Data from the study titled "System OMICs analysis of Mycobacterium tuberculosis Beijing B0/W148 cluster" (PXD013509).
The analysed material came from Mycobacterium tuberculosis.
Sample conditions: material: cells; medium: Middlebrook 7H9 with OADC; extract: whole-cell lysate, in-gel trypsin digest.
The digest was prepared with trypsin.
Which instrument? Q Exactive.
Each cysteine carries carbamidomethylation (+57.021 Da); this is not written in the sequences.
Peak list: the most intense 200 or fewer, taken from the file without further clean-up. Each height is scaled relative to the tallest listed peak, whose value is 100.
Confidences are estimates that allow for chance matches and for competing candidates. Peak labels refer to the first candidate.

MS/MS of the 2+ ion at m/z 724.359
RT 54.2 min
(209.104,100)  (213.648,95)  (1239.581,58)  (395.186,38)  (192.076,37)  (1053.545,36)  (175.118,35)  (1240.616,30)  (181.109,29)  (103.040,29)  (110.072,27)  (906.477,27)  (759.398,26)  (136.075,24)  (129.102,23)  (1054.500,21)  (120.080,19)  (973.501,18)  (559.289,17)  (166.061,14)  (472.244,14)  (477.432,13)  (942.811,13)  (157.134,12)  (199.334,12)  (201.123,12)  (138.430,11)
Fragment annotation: 175.118 y1+; 472.244 y4+; 559.289 y5+; 759.398 y7+; 906.477 y8+; 1053.545 y9+; 209.104 b2+; 395.186 b3+; 181.109 a2+; 201.123 int SL; 110.072 H immonium; 120.080 F immonium
Peptide: AHWFFSLSPAER - 99%
Mods: none; Molecular formula: C69H94N18O17; Theoretical neutral mass: 1446.7044 Da; Matched intensity: 48%; Cleavages seen: 7 of 11